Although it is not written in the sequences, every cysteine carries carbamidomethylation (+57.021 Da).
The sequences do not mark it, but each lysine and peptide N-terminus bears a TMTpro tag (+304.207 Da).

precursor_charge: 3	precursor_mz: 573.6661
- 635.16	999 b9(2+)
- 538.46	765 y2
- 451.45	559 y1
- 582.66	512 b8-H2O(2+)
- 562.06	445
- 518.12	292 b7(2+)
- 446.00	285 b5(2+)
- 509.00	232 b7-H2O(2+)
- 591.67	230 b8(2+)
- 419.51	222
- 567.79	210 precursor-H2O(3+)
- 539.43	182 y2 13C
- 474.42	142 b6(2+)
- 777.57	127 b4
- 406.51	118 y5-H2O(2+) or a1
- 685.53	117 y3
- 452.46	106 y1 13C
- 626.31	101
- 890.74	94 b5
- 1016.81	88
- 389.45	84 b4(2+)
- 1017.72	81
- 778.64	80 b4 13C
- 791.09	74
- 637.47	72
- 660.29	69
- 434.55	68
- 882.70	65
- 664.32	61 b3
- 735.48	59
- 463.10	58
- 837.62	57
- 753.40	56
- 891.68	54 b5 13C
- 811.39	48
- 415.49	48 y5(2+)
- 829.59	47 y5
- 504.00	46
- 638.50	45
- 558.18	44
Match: ETELLGSFSK
Assignment confidence: 0.99
Close rivals: nothing close
Modifications: only the fixed ones
Formula: C65[13C]14H129N13[15N]4O24
Mass error: +1.0 ppm
Matched intensity: 76%
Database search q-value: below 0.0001
Protein: Protein diaphanous homolog 3 (DIAPH3, Q9NSV4)
Organism: Homo sapiens

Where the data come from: In terms of species, the sample is from Homo sapiens. The protein sample was treated with trypsin for digestion. Fragment ions were generated by CID. The fragment scans are low resolution (about ±0.5 m/z).